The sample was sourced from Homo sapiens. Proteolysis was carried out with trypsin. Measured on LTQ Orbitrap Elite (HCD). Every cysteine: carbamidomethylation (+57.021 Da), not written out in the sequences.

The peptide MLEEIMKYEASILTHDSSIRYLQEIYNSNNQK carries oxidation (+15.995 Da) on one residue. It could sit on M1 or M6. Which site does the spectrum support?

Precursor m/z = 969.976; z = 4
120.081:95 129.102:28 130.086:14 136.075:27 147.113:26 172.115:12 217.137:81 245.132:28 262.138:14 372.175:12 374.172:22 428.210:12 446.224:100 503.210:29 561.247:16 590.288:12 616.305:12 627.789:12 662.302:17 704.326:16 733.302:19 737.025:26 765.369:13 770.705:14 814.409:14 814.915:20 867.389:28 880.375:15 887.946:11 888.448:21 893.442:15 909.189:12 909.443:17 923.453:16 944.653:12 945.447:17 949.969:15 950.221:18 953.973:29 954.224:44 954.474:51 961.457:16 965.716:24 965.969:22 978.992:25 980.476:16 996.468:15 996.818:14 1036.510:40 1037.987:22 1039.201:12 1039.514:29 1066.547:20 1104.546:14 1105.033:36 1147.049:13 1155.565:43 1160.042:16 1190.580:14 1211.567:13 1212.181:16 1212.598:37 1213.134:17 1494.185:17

M6 is the modified position, so the peptide reads MLEEIM(ox)KYEASILTHDSSIRYLQEIYNSNNQK. Take b2 at 245.132, b3 at 374.172 and b4 at 503.210: this evidence fits M6 and not M1.

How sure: very high, 99%
Annotated peaks: y1-H2O (129.102), y1-NH3 (130.086), immonium Y (136.075), y1 (147.113), a2 (217.137), b2 (245.132), int(LEE) (372.175), b3 (374.172), b7^2 (446.224), b4 (503.210), y5 (590.288), b5 (616.305), b10^2 (627.789), b11-H2O^2 (662.302), y6 (704.326), y18^3 (737.025), y19^3 (770.705), y7 (867.389), b23^3 (923.453), parent-CH4SO^4 (953.973), parent-CH4SO^4 iso1 (954.224), parent-CH4SO^4 iso2 (954.474), parent-NH3^4 (965.716), parent-NH3^4 iso1 (965.969), y16^2 (978.992), y8 (980.476), y17^2 (1036.510), b19^2 (1104.546), y18^2 (1105.033), y19-NH3^2 (1147.049), y19^2 (1155.565), b10-CH4SO (1190.580), y30^3 (1211.567)